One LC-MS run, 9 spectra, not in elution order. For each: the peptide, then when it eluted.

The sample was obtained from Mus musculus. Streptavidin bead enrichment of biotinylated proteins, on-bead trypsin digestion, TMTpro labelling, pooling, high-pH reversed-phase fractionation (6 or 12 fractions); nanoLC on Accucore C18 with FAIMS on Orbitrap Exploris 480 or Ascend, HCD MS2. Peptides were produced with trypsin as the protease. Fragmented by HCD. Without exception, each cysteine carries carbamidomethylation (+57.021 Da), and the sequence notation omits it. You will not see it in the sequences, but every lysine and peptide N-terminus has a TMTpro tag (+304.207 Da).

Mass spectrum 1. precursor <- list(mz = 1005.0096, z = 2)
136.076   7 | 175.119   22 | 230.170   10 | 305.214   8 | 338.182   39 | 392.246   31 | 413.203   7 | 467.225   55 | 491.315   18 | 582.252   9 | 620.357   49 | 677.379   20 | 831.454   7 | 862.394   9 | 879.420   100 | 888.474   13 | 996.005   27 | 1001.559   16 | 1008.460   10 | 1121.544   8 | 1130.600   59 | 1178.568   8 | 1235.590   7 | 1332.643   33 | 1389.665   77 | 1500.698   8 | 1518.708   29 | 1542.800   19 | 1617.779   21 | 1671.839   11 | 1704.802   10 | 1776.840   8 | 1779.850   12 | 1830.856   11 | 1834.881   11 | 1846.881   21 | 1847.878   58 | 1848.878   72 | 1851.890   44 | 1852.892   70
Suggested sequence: SVEGPGGLEPSLDEYR
Conf.: confident, 99%
Not ruled out: none found
Annotation: y1 +R = 175.119, y2 +Y = 338.182, y3 +E = 467.225, y4 +D = 582.252, y7 +PSL = 879.420, y8 +E = 1008.460, y9 +L = 1121.544, y10 +G = 1178.568, y11 +G = 1235.590, y12 +P = 1332.643, y13 +G = 1389.665, y14 +E = 1518.708, y15 +V = 1617.779, b1 +S = 392.246, b2 +V = 491.315, b3 +E = 620.357, b4 +G = 677.379, b6 +PG = 831.454, b7 +G = 888.474, b8 +L = 1001.559, b9 +E = 1130.600, b13 = 1542.800, b14 +E = 1671.839, y7-NH3 = 862.394, y14-H2O = 1500.698, p-H2O^2 = 996.005, int. PSLD = 413.203, imm. Y = 136.076, intact tag = 305.214
RT: 62.9 min

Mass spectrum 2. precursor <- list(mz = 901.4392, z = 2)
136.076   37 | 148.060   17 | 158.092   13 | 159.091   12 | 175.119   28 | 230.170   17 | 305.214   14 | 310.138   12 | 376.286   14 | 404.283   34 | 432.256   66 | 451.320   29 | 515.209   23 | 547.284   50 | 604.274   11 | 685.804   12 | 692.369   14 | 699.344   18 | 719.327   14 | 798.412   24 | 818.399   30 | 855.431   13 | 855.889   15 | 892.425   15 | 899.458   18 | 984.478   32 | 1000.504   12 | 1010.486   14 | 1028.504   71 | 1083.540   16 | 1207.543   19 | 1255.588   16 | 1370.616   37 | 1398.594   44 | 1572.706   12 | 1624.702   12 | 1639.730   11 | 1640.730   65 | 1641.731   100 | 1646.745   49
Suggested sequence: VCQYEVGDDLSGR
Conf.: confident, 99%
Not ruled out: none found
Annotation: y1 +R = 175.119, y4 +LSG = 432.256, y5 +D = 547.284, y7 +GD = 719.327, y8 +V = 818.399, y12 = 1398.594, b1 +V = 404.283, b3 +CQ = 692.369, b4 +Y = 855.431, b5 +E = 984.478, b6 +V = 1083.540, b8 +GD = 1255.588, b9 +D = 1370.616, y1-NH3 = 158.092, a1 = 376.286, p-H2O^2 = 892.425, imm. Y = 136.076, intact tag = 305.214
RT: 46.4 min

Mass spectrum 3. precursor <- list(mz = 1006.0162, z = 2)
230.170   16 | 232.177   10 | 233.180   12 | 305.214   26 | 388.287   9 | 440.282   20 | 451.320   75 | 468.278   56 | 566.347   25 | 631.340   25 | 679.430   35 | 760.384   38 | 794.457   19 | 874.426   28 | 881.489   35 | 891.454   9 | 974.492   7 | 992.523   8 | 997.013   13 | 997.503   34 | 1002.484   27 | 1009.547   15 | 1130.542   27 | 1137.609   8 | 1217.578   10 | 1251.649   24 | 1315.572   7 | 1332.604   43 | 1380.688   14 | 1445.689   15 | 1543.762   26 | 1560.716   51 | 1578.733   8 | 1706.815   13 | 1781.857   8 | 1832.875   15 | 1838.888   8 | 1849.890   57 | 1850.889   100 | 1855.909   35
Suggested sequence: YYENQQSDLDK
Conf.: confident, 99%
Not ruled out: none found
Annotation: y1 +K = 451.320, y2 +D = 566.347, y3 +L = 679.430, y4 +D = 794.457, y5 +S = 881.489, y6 +Q = 1009.547, y7 +Q = 1137.609, y8 +N = 1251.649, y9 +E = 1380.688, y10 +Y = 1543.762, b1 +Y = 468.278, b2 +Y = 631.340, b3 +E = 760.384, b4 +N = 874.426, b5 +Q = 1002.484, b6 +Q = 1130.542, b7 +S = 1217.578, b8 +D = 1332.604, b9 +L = 1445.689, b10 +D = 1560.716, y6-NH3 = 992.523, b8-NH3 = 1315.572, a1 = 440.282, a5 = 974.492, p-H2O^2 = 997.013, p-NH3^2 = 997.503, intact tag = 305.214
RT: 41.9 min

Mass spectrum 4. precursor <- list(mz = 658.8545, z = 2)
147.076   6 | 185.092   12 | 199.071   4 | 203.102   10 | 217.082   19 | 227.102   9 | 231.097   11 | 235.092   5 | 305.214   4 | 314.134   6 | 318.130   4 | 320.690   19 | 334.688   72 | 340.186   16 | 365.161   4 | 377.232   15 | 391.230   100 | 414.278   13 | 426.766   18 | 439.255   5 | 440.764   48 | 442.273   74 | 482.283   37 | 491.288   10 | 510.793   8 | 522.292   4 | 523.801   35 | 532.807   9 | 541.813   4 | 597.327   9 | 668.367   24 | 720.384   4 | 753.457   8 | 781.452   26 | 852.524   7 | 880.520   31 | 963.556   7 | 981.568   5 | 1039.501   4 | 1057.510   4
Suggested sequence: HPELVTTES
Conf.: confident, 99%
Not ruled out: none found
Annotation: y2 +ES = 235.092, b1 +H = 442.273, b3 +PE = 668.367, b4 +L = 781.452, b4^2 = 391.230, b5 +V = 880.520, b5^2 = 440.764, b6 +T = 981.568, b6^2 = 491.288, b7^2 +T = 541.813, y2-H2O = 217.082, y3-H2O = 318.130, b6-H2O = 963.556, b6-H2O^2 = 482.283, b7-H2O^2 = 532.807, b8-H2O^2 = 597.327, a1 = 414.278, a4 = 753.457, a5 = 852.524, int. TT-H2O = 185.092, int. TT = 203.102, int. PE = 227.102, int. TE = 231.097, int. PEL = 340.186, int. PELV = 439.255, intact tag = 305.214
RT: 30.6 min

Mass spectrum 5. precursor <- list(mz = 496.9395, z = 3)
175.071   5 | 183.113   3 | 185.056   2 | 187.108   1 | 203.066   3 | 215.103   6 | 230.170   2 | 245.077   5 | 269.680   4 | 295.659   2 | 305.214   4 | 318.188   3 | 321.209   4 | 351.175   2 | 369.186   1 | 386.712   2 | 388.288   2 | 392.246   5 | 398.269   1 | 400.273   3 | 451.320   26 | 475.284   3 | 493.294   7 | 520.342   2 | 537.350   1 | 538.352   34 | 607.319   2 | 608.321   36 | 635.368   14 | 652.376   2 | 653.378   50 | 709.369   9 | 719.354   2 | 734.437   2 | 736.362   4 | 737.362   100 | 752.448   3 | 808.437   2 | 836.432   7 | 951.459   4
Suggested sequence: STDEVDSK
Conf.: confident, 99%
Not ruled out: none found
Annotation: y1 +K = 451.320, y2 +S = 538.352, y2^2 = 269.680, y3 +D = 653.378, y4 +V = 752.448, b1 +S = 392.246, b2 +T = 493.294, b3 +D = 608.321, b4 +E = 737.362, b5 +V = 836.432, b6 +D = 951.459, y2-H2O = 520.342, y3-H2O = 635.368, y3-H2O^2 = 318.188, y4-H2O = 734.437, b2-H2O = 475.284, b4-H2O = 719.354, a4 = 709.369, a5 = 808.437, int. DS-CO = 175.071, int. DS-H2O = 185.056, int. VD-CO = 187.108, int. DS = 203.066, int. VD = 215.103, int. DE = 245.077, intact tag = 305.214
RT: 21.9 min

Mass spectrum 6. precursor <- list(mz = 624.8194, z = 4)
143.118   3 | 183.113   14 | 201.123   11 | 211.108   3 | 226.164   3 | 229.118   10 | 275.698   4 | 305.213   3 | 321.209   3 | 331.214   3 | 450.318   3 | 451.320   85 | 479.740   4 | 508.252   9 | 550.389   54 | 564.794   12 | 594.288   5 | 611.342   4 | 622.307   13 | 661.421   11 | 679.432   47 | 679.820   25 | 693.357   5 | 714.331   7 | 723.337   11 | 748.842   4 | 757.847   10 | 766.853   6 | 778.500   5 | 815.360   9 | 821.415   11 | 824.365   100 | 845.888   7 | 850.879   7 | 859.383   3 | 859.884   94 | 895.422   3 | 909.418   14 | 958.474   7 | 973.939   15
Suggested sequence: CEVQHGIDDSSDAVEVK
Conf.: confident, 99%
Not ruled out: none found
Annotation: y1 +K = 451.320, y1^2 = 226.164, y2 +V = 550.389, y2^2 = 275.698, y3 +E = 679.432, y4 +V = 778.500, b2 +CE = 594.288, b3 +V = 693.357, b4 +Q = 821.415, b5 +H = 958.474, b5^2 = 479.740, b6^2 +G = 508.252, b7^2 +I = 564.794, b8^2 +D = 622.307, b9^2 +D = 679.820, b10^2 +S = 723.337, b11^2 +S = 766.853, b12^2 +D = 824.365, b13^2 +A = 859.884, b14^2 +V = 909.418, b15^2 +E = 973.939, y3-H2O = 661.421, y3-H2O^2 = 331.214, b10-H2O^2 = 714.331, b11-H2O^2 = 757.847, b12-H2O^2 = 815.360, b13-H2O^2 = 850.879, int. EV-CO = 201.123, int. EV-H2O = 211.108, int. EV = 229.118, intact tag = 305.213
RT: 47.5 min

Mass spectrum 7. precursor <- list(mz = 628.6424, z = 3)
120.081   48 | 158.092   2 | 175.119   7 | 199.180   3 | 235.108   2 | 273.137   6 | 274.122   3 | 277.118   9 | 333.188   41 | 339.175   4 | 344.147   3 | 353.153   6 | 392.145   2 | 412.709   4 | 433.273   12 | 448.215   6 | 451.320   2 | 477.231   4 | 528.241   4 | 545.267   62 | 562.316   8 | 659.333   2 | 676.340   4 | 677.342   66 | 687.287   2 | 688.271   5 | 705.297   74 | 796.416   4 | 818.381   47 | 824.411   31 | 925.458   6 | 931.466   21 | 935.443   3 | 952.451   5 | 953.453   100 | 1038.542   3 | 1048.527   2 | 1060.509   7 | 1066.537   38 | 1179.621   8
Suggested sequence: QEDFELLCPDGTR
Conf.: confident, 99%
Not ruled out: none found
Annotation: y1 +R = 175.119, y3 +GT = 333.188, y4 +D = 448.215, y5 +P = 545.267, y5^2 = 273.137, y6 +C = 705.297, y6^2 = 353.153, y7 +L = 818.381, y8 +L = 931.466, y9 +E = 1060.509, b1 +Q = 433.273, b2 +E = 562.316, b3 +D = 677.342, b4 +F = 824.411, b5 +E = 953.453, b6 +L = 1066.537, b7 +L = 1179.621, y1-NH3 = 158.092, y5-NH3 = 528.241, y6-H2O = 687.287, y6-NH3 = 688.271, y6-H2O^2 = 344.147, b3-H2O = 659.333, b5-H2O = 935.443, b6-H2O = 1048.527, a4 = 796.416, a5 = 925.458, a6 = 1038.542, int. LC = 274.122, int. FE = 277.118, int. EDF = 392.145, imm. F = 120.081
RT: 67.3 min

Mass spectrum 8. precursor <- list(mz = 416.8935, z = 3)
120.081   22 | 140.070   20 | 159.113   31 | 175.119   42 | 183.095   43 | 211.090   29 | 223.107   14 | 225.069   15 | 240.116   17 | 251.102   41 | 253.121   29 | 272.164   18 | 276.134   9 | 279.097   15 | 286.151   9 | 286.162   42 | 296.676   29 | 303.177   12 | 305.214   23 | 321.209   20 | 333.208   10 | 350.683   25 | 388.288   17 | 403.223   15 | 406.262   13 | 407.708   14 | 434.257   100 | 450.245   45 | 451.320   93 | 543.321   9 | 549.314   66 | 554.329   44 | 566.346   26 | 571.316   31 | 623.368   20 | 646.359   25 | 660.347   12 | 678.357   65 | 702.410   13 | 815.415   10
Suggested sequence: EHEVFQR
Conf.: confident, 99%
Not ruled out: none found
Annotation: y1 +R = 175.119, y2 +Q = 303.177, y3 +F = 450.245, y4 +V = 549.314, y5 +E = 678.357, y6 +H = 815.415, b1 +E = 434.257, b2 +H = 571.316, b2^2 = 286.162, b3^2 +E = 350.683, y2-NH3 = 286.151, y5-H2O = 660.347, a1 = 406.262, a2 = 543.321, int. FQ = 276.134, imm. F = 120.081, intact tag = 305.214
RT: 21.4 min

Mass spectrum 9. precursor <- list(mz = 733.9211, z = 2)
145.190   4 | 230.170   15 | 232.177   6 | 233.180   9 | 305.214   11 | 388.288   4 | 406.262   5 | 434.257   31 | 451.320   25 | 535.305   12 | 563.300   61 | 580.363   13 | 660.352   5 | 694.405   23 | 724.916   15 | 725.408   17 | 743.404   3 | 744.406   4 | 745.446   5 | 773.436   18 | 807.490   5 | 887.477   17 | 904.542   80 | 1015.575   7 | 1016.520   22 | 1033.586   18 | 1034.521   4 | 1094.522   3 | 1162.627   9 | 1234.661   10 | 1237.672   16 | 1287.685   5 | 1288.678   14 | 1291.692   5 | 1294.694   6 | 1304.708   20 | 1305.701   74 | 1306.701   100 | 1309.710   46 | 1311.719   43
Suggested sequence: EEPLNEK
Conf.: confident, 99%
Not ruled out: none found
Annotation: y1 +K = 451.320, y2 +E = 580.363, y3 +N = 694.405, y4 +L = 807.490, y5 +P = 904.542, y6 +E = 1033.586, b1 +E = 434.257, b2 +E = 563.300, b3 +P = 660.352, b4 +L = 773.436, b5 +N = 887.477, b6 +E = 1016.520, y6-H2O = 1015.575, a1 = 406.262, a2 = 535.305, a4 = 745.446, p-H2O^2 = 724.916, p-NH3^2 = 725.408, intact tag = 305.214
RT: 33.4 min